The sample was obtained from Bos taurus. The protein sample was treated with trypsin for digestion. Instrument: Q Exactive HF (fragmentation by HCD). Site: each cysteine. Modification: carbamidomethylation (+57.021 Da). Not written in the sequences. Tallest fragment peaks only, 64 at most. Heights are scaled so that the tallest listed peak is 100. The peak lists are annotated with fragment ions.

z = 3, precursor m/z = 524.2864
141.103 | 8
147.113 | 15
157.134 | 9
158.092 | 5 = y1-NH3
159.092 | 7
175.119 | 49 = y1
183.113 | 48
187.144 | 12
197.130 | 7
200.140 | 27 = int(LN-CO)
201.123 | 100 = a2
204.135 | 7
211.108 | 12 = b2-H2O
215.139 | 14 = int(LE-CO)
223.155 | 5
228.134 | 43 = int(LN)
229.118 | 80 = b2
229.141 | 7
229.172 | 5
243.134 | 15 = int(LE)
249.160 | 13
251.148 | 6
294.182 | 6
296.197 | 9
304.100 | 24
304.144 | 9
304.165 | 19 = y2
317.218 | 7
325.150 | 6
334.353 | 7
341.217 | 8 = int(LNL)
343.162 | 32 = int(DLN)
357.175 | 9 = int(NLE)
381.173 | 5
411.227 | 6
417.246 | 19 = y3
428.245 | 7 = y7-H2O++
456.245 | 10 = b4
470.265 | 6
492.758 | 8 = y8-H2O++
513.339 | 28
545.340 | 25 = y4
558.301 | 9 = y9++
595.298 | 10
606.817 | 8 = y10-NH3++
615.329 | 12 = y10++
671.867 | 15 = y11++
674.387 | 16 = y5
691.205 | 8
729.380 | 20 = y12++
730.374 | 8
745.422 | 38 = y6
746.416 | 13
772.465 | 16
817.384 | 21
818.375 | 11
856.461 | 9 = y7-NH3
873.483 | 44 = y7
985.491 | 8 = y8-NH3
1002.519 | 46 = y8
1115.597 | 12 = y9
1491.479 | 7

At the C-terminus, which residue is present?
Arginine, written R.

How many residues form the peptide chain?
It has 13 residues.

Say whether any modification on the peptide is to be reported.
No reportable modification.

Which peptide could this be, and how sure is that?
IDLNLEQAEKLER
Probability: 0.99

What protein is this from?
Family with sequence similarity 98 member B (FAM98B, A0AAA9T5P2), residues 197 to 209.

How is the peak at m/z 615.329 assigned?
The peak at m/z 615.329 is assigned to y10++, which represents the last 10 residues (NLEQAEKLER), charge 2+.

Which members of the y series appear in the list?
y1, y2, y3, y4, y5, y6, y7, y8, y9, y10, y11 and y12.